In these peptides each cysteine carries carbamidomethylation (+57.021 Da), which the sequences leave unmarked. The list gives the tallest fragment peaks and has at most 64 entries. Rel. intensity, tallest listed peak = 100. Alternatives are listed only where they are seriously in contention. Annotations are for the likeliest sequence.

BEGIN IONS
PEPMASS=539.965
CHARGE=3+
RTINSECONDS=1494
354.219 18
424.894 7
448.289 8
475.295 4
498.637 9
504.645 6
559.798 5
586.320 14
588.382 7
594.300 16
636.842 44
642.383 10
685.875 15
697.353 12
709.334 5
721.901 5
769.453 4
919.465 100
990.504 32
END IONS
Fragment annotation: y5 594.300 | y6 709.334 | y8 919.465 | y9 990.504 | y10^2+ 559.798 | y12^2+ 636.842 | y12^3+ 424.894
Best hit: VFVPGKAPIDYQGAR
Match confidence: 0.90
Modified residues: none
Monoisotopic mass: 1616.8675 Da
Bond coverage: 6 of 14
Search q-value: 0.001
From protein: Protein disulfide-isomerase 2-3 (PDIL2-3, O48773)
Location: 108-122
Protein's organism: Arabidopsis thaliana
Observed mass: 1616.873 Da
Order not fixed by the main ion series: V1-V3, P4-G5, P8-I9, Y11-R15

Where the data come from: organism=Arabidopsis thaliana. Sample conditions: material: rosette leaf, StrepTactin affinity eluate. The digestion used trypsin. The instrument in this experiment was Q Exactive.